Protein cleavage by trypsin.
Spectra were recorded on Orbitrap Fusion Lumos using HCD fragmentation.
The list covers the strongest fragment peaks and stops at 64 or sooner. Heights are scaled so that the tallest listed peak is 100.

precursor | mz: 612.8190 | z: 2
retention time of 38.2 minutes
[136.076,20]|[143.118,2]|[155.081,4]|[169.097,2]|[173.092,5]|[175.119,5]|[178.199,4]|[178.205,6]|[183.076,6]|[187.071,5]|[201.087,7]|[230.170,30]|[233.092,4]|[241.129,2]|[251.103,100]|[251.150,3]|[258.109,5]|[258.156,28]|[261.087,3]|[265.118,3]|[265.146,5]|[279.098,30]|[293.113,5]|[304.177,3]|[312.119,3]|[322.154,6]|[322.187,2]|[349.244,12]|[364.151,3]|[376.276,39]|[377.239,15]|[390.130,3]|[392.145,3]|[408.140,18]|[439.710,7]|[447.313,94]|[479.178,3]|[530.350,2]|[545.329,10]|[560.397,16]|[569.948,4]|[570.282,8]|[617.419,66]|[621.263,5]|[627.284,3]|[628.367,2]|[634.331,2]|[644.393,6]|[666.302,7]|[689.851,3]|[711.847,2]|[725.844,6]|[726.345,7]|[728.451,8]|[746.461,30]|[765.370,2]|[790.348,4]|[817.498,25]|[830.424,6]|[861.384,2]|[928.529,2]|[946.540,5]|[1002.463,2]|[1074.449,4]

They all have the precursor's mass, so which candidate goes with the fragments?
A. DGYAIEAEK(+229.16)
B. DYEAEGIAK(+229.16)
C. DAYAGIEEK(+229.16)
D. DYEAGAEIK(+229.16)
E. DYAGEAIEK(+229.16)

DYEAEGIAK(+229.16), option B.

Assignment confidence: 99%
Matched peaks: a2 251.103 | y2 447.313 | y4 617.419 | y1 376.276 | y5 746.461 | b2 279.098 | tag ion 230.170 | y6 817.498 | immonium Y 136.076 | b3 408.140 | y3 560.397 | y5-H2O 728.451 | internal EA 201.087 | internal EA-H2O 183.076 | internal YE 293.113 | internal EA-CO 173.092 | internal AEG 258.109 | internal EG 187.071 | y7 946.540 | b3-H2O 390.130 | b4 479.178 | b2-H2O 261.087 | internal YE-CO 265.118 | internal YEA 364.151 | y7-H2O 928.529